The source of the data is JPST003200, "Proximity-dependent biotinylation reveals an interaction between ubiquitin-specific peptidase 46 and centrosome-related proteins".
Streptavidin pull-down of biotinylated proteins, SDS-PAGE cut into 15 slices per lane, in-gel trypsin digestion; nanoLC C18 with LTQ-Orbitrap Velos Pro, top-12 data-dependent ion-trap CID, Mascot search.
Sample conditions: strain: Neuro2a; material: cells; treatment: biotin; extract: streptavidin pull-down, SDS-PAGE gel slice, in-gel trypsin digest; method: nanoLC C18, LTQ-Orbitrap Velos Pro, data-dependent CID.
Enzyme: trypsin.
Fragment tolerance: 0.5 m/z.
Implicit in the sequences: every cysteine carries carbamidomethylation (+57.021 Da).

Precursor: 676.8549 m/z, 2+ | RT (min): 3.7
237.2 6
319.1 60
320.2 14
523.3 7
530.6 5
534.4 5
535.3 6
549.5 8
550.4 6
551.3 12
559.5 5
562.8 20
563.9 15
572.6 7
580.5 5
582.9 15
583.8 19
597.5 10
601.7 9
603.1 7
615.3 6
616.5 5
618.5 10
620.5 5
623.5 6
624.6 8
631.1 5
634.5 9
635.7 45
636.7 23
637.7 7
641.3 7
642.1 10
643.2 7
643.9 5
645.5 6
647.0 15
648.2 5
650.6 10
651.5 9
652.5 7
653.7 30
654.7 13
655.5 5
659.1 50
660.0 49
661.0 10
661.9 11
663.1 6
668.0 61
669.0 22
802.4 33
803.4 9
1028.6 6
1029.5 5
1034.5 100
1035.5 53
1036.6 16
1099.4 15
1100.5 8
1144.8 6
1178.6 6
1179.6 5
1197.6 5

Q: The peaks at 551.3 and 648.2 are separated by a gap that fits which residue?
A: The distance between the peaks is 96.9, which fits the residue mass of proline (P), 97.1.

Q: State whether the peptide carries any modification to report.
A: No reportable modification.

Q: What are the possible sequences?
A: VHASRPASLDSGR (confident, 99%)

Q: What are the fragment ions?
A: 237.2: b2 | 319.1: y3 | 534.4: b5-NH3 | 551.3: b5 | 618.5: y12-H2O 2+ | 634.5: y6 | 648.2: b6 | 668.0: parent-H2O 2+ | 802.4: y8 | 803.4: y8 M+1 | 1028.6: y10-NH3 | 1029.5: y10-NH3 M+1 | 1034.5: b10 | 1035.5: b10 M+1 | 1178.6: b12 | 1179.6: b12 M+1

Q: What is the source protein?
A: Girdin (Ccdc88a, Q5SNZ0), residues 1581 to 1593.

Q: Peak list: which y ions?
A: y3, y6 and y8.

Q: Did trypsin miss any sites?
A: No, none.

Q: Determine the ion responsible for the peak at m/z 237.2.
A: Identity of m/z 237.2: b2 - the first 2 residues (VH), charge 1+.